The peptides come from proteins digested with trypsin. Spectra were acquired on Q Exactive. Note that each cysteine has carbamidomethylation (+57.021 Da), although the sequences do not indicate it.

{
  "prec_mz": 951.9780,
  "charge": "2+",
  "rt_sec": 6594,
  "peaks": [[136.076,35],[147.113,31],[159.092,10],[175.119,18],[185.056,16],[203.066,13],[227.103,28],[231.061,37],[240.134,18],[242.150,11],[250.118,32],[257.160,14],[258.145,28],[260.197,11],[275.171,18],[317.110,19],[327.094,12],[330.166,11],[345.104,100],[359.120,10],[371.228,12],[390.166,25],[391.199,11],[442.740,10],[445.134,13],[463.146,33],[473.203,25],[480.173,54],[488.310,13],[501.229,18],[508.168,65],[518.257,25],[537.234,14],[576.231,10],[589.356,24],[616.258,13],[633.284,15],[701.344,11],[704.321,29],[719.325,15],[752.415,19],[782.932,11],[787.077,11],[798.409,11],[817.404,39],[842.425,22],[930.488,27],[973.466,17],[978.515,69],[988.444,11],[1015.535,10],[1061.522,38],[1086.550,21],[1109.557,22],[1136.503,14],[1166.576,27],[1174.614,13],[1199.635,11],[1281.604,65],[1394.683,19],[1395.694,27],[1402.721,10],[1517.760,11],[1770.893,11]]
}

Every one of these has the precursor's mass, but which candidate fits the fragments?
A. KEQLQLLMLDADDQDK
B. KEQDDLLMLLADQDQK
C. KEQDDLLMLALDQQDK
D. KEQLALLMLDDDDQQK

B, peptide KEQDDLLMLLADQDQK. Matching the b and y ions to the spectrum gives 3 for A, 18 for B, 15 for C and 6 for D.

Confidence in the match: 0.99
Peak labels: y1 at 147.113 | b2-H2O at 240.134 | y2-H2O at 257.160 | b2 at 258.145 | y2 at 275.171 | internal-QDD at 359.120 | b4 at 501.229 | y4 at 518.257 | b5 at 616.258 | y5 at 633.284 | y6 at 704.321 | y7 at 817.404 | b7 at 842.425 | y8 at 930.488 | b8 at 973.466 | y9 at 1061.522 | b9 at 1086.550 | y10 at 1174.614 | b10 at 1199.635 | y12 at 1402.721 | y13 at 1517.760